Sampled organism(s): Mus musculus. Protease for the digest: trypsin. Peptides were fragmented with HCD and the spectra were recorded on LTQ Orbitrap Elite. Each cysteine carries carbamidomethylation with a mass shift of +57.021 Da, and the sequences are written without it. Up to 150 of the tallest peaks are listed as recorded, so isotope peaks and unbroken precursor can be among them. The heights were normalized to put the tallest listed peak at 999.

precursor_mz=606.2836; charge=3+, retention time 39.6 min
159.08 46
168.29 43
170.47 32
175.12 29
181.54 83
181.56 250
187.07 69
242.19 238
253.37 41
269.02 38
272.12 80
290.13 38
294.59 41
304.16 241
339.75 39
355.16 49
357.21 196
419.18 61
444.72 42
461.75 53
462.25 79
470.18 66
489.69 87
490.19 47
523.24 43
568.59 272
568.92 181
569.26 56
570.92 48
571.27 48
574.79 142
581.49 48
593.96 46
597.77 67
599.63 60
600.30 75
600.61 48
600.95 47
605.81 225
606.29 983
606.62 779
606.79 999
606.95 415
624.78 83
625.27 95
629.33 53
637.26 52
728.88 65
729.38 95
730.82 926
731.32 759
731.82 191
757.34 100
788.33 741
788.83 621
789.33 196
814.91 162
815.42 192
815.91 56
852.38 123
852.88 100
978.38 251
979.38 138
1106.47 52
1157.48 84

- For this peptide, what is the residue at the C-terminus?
  Arginine [R].

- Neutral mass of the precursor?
  1815.829 Da, i.e. (m/z − 1.00728) × 3.

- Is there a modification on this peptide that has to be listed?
  Yes. Modification list: dioxidation on W12.

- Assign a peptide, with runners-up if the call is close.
  IKDPDAAKPEDW[Dioxidation]DER
Match probability: 0.90

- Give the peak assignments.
  int(DA-CO) 159.08 | y1 175.12 | int(DA) 187.07 | b2 242.19 | y2 304.16 | int(PDAA) 355.16 | b3 357.21 | y3 419.18 | y7^2 489.69 | y7^2 isotope 490.19 | y14^3 568.59 | y14^3 isotope 568.92 | y14^3 2nd isotope 569.26 | precursor-NH3^3 600.61 | precursor-NH3^3 isotope 600.95 | precursor^3 606.29 | precursor^3 isotope 606.62 | precursor^3 2nd isotope 606.95 | y10^2 624.78 | y4 637.26 | y12^2 730.82 | y12^2 isotope 731.32 | y12^2 2nd isotope 731.82 | b13^2 757.34 | y13^2 788.33 | y13^2 isotope 788.83 | y13^2 2nd isotope 789.33 | y14^2 852.38 | y7 978.38 | y7 isotope 979.38 | y8 1106.47